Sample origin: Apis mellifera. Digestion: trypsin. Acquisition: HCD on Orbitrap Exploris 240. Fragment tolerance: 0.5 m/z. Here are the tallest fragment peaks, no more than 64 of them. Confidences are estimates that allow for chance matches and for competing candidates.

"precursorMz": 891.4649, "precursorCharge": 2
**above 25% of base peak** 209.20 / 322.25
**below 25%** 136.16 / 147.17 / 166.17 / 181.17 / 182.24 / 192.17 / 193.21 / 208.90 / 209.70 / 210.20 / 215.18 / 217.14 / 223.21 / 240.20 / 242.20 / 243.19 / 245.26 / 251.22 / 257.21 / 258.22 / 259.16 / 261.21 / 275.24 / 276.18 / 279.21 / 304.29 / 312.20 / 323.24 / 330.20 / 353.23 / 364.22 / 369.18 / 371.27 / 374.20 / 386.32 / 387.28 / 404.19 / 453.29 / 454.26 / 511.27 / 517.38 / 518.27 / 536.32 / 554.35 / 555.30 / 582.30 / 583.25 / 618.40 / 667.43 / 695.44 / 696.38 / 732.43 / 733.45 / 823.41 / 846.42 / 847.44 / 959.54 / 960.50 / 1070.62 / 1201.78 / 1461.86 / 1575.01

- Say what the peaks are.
  y1+ (147.17); y2+ (275.24); y3+ (404.19); y4+ (517.38); y5+ (618.40); y7+ (732.43); y8+ (846.42); y9+ (959.54); b2+ (209.20); b3+ (322.25); b4+ (453.29); b5+ (582.30); b6+ (695.44); b7+ (823.41); y2-H2O+ (257.21); y2-NH3+ (258.22); y3-H2O+ (386.32); y10-NH3+ (1070.62); b2-NH3+ (192.17); b3-H2O+ (304.29); a2+ (181.17); a5+ (554.35); a6+ (667.43); y7+ isotope (733.45)

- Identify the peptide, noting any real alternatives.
  AHIMEIQLNGGTIEQK
Posterior probability: 99%
Competing matches: none close

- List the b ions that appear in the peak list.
  b2, b3, b4, b5, b6 and b7.